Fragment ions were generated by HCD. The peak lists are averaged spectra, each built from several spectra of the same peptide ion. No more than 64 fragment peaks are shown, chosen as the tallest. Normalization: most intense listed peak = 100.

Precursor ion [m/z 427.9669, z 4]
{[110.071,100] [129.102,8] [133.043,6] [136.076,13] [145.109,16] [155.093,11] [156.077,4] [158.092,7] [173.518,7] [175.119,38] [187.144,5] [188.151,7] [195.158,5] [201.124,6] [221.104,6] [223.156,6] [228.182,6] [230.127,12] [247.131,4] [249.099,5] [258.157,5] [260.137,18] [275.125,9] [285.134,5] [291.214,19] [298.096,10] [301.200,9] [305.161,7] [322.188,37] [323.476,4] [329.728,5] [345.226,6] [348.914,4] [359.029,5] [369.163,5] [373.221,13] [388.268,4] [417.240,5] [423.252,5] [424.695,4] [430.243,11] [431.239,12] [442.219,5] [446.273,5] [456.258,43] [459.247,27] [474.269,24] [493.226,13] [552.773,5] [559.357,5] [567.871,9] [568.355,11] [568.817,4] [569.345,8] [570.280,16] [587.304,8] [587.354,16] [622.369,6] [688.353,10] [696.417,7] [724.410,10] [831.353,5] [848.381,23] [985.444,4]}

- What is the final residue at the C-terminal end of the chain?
  Arginine, symbol R.

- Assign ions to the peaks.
  175.119 y1 +R, 322.188 y2 +F, 459.247 y3 +H, 230.127 y3 2+, 587.304 y4 +Q, 688.353 y5 +T, 848.381 y6 +C[+57.0215], 424.695 y6 2+, 985.444 y7 +H, 493.226 y7 2+, 260.137 b1 +[+144.1021]-D, 373.221 b2 +L, 474.269 b3 +T, 587.354 b4 +L, 724.410 b5 +H, 431.239 b6 2+ +H, 158.092 y1-NH3, 305.161 y2-NH3, 442.219 y3-NH3, 570.280 y4-NH3, 831.353 y6-NH3, 456.258 b3-H2O, 569.345 b4-H2O, 552.773 b8-H2O 2+, 345.226 a2, 446.273 a3, 559.357 a4, 696.417 a5, 247.131 int(HH-CO), 275.125 int(HH), 285.134 int(HF), 298.096 int(HC[+57.0215]), 110.071 imm. H, 133.043 imm. C(cam), 145.109 cleaved tag

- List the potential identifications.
  1) [+144.1021]-DLTLHHC[+57.0215]TQHFR	very strong, 99%

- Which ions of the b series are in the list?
  b1, b2, b3, b4, b5 and b6.

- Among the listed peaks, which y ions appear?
  y1, y2, y3, y4, y5, y6 and y7.